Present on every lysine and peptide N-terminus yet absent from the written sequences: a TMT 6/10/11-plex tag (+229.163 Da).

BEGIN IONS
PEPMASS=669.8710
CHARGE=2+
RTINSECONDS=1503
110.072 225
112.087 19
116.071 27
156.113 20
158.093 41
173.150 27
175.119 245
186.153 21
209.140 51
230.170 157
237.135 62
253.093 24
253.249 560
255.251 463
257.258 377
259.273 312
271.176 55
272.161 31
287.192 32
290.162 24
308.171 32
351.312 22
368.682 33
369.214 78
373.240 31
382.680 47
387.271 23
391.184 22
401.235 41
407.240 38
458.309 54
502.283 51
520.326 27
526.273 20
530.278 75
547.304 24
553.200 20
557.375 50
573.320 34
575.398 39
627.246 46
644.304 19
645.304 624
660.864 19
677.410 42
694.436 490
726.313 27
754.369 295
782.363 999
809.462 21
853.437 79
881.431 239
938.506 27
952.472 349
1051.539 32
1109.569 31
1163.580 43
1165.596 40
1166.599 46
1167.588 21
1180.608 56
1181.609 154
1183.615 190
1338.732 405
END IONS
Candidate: GNEDHVAVIR
Match probability: 99%
Modifications: only the fixed ones
Theoretical neutral mass: 1337.7255 Da
Precursor error: +1.5 ppm
Backbone bonds with an ion: 9 of 9
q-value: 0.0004
Peak identities: [(110.072, "H immonium"), (112.087, "R-NH3 immonium"), (158.093, "y1-NH3"), (175.119, "y1"), (209.140, "HV-CO internal"), (230.170, "intact tag"), (237.135, "HV internal"), (253.093, "DH internal"), (271.176, "y2-NH3"), (287.192, "b1"), (308.171, "HVA internal"), (373.240, "a2"), (382.680, "b5-H2O^2"), (387.271, "y3"), (401.235, "b2"), (407.240, "HVAV internal"), (458.309, "y4"), (502.283, "a3"), (526.273, "b8^2"), (530.278, "b3"), (557.375, "y5"), (645.304, "b4"), (660.864, "p-H2O^2"), (677.410, "y6-NH3"), (694.436, "y6"), (754.369, "a5"), (782.363, "b5"), (809.462, "y7"), (853.437, "a6"), (881.431, "b6"), (938.506, "y8"), (952.472, "b7"), (1051.539, "b8"), (1338.732, "p")]

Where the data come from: organism=Lathyrus oleraceus subsp. oleraceus. Recorded for this sample: material: seed protein isolate. Protein digestion was performed with trypsin. The peptides were measured on Q Exactive.